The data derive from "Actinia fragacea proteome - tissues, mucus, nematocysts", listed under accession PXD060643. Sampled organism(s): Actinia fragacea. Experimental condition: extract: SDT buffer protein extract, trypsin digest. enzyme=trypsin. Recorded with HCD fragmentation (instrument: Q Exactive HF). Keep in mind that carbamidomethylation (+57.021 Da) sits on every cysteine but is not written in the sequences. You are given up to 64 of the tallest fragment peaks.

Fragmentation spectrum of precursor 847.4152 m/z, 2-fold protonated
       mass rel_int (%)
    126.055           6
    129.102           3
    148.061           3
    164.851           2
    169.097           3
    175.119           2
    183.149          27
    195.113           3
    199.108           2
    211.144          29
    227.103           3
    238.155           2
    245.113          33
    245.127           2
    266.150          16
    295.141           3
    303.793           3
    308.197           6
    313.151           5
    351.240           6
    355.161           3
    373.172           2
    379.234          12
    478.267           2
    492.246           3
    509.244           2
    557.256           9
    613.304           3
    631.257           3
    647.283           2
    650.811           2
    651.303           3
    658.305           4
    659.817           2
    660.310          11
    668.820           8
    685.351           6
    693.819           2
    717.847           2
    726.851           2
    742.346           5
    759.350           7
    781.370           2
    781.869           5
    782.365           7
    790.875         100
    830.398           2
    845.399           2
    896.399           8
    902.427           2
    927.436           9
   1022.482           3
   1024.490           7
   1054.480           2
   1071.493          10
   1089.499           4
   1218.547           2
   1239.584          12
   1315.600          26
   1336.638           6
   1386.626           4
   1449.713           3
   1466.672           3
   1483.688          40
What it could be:
- IPPAPESTTDKPSQPE (prob. 0.99)
Elemental formula: C73H116N18O28
Theoretical neutral mass: 1692.8206 Da
Error: -2.8 ppm
Precursor neutral mass: 1692.816 Da
Order taken from the database: S7-D10, P12-S13
Matched peaks: 148.06 [y1+]; 245.11 [y2+]; 373.17 [y3+]; 557.26 [y5+]; 685.35 [y6+]; 1089.50 [y10+]; 1218.55 [y11+]; 1315.60 [y12+]; 658.31 [y12++]; 1386.63 [y13+]; 693.82 [y13++]; 1483.69 [y14+]; 742.35 [y14++]; 790.88 [y15++]; 211.14 [b2+]; 308.20 [b3+]; 379.23 [b4+]; 1449.71 [b14+]; 227.10 [y2-H2O+]; 355.16 [y3-H2O+]; 782.37 [y7-H2O+]; 1071.49 [y10-H2O+]; 1466.67 [y14-NH3+]; 781.87 [y15-H2O++]; 183.15 [a2+]; 351.24 [a4+]; 169.10 [internal PA]; 195.11 [internal PP]; 266.15 [internal PPA]; 295.14 [internal PSQ-H2O]; 313.15 [internal PSQ]; 492.25 [internal PPAPE]; 631.26 [internal PESTTD]